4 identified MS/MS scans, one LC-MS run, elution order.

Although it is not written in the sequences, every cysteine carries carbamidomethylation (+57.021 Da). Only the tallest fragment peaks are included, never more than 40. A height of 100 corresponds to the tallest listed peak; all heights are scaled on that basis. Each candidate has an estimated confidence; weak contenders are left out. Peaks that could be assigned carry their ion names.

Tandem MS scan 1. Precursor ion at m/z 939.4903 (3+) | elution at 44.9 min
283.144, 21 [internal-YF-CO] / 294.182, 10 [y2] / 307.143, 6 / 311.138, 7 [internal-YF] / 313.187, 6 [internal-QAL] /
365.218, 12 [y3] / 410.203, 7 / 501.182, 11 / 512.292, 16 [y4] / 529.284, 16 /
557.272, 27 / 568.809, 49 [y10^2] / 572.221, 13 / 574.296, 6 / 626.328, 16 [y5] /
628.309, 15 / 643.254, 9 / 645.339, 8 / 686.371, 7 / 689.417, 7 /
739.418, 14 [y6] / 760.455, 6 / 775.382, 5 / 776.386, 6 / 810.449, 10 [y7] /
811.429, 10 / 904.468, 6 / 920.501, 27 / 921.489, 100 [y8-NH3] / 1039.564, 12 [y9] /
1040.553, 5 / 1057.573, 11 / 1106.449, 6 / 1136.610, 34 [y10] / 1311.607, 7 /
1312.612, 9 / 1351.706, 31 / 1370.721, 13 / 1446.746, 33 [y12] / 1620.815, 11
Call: [Carbamyl]-FWRGNLANVIRYFPTQALNFAFK (confidence 90%)
Error: -7.8 ppm

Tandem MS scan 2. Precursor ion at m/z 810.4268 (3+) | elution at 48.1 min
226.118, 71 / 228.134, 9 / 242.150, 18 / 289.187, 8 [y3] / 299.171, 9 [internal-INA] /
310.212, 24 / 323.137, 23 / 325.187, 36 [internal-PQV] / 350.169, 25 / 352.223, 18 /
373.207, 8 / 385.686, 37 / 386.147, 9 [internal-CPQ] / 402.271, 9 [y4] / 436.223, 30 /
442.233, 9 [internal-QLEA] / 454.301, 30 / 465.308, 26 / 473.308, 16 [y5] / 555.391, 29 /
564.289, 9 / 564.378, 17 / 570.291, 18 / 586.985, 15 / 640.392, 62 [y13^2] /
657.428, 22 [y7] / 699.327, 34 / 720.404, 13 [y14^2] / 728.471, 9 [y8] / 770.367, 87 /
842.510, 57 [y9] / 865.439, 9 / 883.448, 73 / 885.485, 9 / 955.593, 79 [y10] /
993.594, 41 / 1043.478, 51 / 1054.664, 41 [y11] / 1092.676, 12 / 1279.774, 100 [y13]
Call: [Carbamyl]-M[Oxidation]SASQLEALCPQVINAALALAAK (confidence 90%)
Error: +5.4 ppm; From protein: Catenin alpha-1 (CTNNA1, P35221)

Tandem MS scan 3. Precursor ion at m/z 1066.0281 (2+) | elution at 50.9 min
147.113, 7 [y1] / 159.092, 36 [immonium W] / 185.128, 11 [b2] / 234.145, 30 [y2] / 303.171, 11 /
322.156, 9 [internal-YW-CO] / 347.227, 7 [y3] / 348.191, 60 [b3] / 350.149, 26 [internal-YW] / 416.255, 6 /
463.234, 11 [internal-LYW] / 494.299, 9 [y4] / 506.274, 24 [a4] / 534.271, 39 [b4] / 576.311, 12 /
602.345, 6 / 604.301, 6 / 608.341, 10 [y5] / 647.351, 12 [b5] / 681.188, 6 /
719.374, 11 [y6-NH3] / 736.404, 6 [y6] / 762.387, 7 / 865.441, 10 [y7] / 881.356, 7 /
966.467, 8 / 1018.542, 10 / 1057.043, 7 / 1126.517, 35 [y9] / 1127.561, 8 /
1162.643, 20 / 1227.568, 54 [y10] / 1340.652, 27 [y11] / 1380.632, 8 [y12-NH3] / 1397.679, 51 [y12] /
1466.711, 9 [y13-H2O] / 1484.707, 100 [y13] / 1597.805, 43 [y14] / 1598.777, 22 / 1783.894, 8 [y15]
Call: ALYWLSGLTCTEQNFISK (confidence 99%)
Error: -1.8 ppm; From protein: S-formylglutathione hydrolase (ESD, P10768)

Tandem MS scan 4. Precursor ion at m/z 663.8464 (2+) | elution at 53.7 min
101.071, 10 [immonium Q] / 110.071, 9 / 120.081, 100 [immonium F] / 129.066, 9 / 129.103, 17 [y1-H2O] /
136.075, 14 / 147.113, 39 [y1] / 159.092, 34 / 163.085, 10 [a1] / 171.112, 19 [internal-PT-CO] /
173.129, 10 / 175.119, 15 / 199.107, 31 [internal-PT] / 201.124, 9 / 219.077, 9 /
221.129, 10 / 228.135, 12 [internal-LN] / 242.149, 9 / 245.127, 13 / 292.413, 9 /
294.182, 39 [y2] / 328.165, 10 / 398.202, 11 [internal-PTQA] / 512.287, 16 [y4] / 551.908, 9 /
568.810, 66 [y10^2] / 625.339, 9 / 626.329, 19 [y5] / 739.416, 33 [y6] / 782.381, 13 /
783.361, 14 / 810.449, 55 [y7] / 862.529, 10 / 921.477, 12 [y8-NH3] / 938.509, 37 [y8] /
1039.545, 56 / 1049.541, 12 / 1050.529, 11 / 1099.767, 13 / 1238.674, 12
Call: [Carbamyl]-FPTQALNFAFK (confidence 99%)
Error: +1.1 ppm

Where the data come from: The sample under study is from Homo sapiens. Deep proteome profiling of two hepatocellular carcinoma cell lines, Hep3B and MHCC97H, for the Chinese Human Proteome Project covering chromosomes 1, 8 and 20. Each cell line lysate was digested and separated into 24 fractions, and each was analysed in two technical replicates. Conditions of this sample: run type: fraction series; strain: MHCC97H; material: cells; health: hepatocellular carcinoma; method: Q Exactive, data-dependent LC-MS/MS; fraction: fraction 19. Ion dissociation was performed by HCD.